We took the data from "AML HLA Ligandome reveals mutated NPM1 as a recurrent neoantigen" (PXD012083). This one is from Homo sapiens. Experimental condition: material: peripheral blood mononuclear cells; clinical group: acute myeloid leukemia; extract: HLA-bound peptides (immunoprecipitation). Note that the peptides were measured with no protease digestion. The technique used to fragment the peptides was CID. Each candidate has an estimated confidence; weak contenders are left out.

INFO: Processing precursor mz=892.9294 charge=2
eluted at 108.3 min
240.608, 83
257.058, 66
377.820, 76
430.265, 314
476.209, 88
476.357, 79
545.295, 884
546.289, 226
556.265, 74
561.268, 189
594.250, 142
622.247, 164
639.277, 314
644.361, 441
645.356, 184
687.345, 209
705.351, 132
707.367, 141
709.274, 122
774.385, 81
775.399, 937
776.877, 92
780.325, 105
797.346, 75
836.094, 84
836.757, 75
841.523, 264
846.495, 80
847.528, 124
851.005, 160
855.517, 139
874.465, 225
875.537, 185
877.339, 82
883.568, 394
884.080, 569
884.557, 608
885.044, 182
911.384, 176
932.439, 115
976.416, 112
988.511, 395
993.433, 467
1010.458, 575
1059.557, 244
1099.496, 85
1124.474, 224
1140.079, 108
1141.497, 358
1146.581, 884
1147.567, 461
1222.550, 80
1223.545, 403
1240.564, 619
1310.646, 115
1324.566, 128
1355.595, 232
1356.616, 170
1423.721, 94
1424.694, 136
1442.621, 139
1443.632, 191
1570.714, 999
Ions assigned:
m/z 430.265: y4
m/z 545.295: y5
m/z 644.361: y6
m/z 775.399: y7
m/z 874.465: y8
m/z 988.511: y9
m/z 1059.557: y10
m/z 1146.581: y11
m/z 476.209: b4
m/z 639.277: b5
m/z 797.346: b7
m/z 911.384: b8
m/z 1010.458: b9
m/z 1141.497: b10
m/z 1240.564: b11
m/z 1355.595: b12
m/z 1442.621: b13
m/z 1570.714: b14
m/z 622.247: b5-NH3
m/z 709.274: b6-NH3
m/z 780.325: b7-NH3
m/z 993.433: b9-NH3
m/z 1124.474: b10-NH3
m/z 1222.550: b11-H2O
m/z 1223.545: b11-NH3
m/z 1443.632: b13 isotope
Suggested sequence: VFDNYSANVMVDSKPV - 99%
Molecular formula: C79H121N19O26S | Monoisotopic mass: 1783.8451 Da | Precursor error: -0.5 ppm | Share of listed intensity explained: 61% | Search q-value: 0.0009 | Neutral mass: 1783.844 Da | Order not fixed by the main ion series: V1-N4, P15-V16